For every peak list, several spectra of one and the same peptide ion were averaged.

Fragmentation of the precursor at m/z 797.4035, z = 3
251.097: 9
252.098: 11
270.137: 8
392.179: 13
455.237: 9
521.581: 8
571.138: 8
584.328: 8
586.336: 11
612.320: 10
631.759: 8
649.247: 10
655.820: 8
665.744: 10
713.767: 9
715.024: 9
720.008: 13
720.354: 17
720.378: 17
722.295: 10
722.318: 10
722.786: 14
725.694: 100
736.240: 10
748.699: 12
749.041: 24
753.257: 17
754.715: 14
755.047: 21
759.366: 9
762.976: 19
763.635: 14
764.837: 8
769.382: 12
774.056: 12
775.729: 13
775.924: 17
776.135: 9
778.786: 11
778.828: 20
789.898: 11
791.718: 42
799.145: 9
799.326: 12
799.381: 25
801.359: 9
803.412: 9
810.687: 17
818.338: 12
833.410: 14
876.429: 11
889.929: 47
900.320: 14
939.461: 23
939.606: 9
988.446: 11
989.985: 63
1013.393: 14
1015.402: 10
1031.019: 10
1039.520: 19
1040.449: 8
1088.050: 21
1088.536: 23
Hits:
  AGSPVTVNQLQHGIQTQDFHGR (confidence 90%)
Chemical formula: C102H160N34O33; Theoretical neutral mass: 2389.1887 Da; Intensity explained: 41%; Backbone bonds with an ion: 7 of 21
Peak assignments:
a7 584.328
b7 612.320
y19³⁺ 725.694
y20³⁺ 754.715
y20³⁺ isotope 755.047
prec-NH3³⁺ 791.718
y15²⁺ 889.929
y16²⁺ 939.461
y8 988.446
y17²⁺ 989.985
y18-NH3²⁺ 1031.019
y18²⁺ 1039.520
y19²⁺ 1088.050
y19²⁺ isotope 1088.536

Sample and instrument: Sample: Zea mays. Fragmentation: CID.